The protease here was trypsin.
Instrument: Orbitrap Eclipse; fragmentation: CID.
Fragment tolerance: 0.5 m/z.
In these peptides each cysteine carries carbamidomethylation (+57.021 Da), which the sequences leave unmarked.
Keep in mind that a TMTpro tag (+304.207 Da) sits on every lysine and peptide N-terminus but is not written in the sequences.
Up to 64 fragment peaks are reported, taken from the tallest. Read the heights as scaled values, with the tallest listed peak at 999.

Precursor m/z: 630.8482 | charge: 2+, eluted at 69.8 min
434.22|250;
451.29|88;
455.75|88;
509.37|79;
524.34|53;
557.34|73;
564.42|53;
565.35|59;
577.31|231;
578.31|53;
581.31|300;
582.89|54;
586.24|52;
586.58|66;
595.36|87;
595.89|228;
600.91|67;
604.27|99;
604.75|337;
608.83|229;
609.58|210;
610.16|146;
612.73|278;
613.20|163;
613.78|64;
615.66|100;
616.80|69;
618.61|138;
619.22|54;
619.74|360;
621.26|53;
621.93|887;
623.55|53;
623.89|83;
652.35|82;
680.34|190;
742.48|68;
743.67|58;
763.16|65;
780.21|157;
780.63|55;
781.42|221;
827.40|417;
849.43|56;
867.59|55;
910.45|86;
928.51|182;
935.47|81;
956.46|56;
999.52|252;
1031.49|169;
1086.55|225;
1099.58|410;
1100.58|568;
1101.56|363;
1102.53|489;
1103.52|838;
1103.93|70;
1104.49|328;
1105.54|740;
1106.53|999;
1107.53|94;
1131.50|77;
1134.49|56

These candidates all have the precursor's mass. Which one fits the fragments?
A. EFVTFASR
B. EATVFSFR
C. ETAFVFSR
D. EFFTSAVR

Answer: A
Number of matched b and y ions: 8 for A, 3 for B, 4 for C and 5 for D.

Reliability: very high, 99%
Interpreted peaks: b(1) = 434.22, y(5) or b(2) = 581.31, precursor-H2O²⁺ = 621.93, a(3) = 652.35, b(3) or y(6) = 680.34, b(4) = 781.42, y(7) = 827.40, b(5)-H2O = 910.45, b(5) = 928.51, b(6) = 999.52, b(7) = 1086.55